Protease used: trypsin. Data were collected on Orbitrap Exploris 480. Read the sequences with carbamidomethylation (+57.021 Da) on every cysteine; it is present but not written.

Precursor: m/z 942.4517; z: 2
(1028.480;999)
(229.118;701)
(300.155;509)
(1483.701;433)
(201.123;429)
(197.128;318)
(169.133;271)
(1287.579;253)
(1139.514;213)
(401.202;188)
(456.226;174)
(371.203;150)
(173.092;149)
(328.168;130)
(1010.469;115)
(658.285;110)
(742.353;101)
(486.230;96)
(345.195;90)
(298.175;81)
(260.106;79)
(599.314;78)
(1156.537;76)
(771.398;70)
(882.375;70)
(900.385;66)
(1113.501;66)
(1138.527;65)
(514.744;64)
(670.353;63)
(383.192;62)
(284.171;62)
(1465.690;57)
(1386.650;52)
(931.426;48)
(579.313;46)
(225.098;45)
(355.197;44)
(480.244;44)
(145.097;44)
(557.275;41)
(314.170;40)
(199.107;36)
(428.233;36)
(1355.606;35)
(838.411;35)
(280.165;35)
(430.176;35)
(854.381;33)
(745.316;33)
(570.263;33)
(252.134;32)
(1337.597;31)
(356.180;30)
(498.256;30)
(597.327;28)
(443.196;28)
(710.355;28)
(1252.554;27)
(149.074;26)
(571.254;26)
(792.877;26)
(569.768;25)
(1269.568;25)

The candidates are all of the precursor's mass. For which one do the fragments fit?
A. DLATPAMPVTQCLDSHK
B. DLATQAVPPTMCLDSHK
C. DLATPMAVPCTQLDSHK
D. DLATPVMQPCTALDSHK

D.

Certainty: 99%
Labelled peaks: 284.171: y(2), 371.203: y(3), 486.230: y(4), 599.314: y(5), 670.353: y(6), 771.398: y(7), 931.426: y(8), 1028.480: y(9), 514.744: y(9)++, 1156.537: y(10), 1287.579: y(11), 1386.650: y(12), 1483.701: y(13), 742.353: y(13)++, 792.877: y(14)++, 229.118: b(2), 300.155: b(3), 401.202: b(4), 498.256: b(5), 597.327: b(6), 1113.501: b(10), 1010.469: y(9)-H2O, 1138.527: y(10)-H2O, 1139.514: y(10)-NH3, 569.768: y(10)-H2O++, 570.263: y(10)-NH3++, 1269.568: y(11)-H2O, 1465.690: y(13)-H2O, 383.192: b(4)-H2O, 480.244: b(5)-H2O, 579.313: b(6)-H2O, 710.355: b(7)-H2O, 838.411: b(8)-H2O, 201.123: a(2), 145.097: int AT-CO, 169.133: int PV-CO, 173.092: int AT, 197.128: int PV, 199.107: int TP, 225.098: int SH, 260.106: int MQ, 280.165: int TPV-H2O, 298.175: int TPV, 328.168: int PVM, 430.176: int PCTA, 456.226: int PVMQ, 658.285: int PCTALD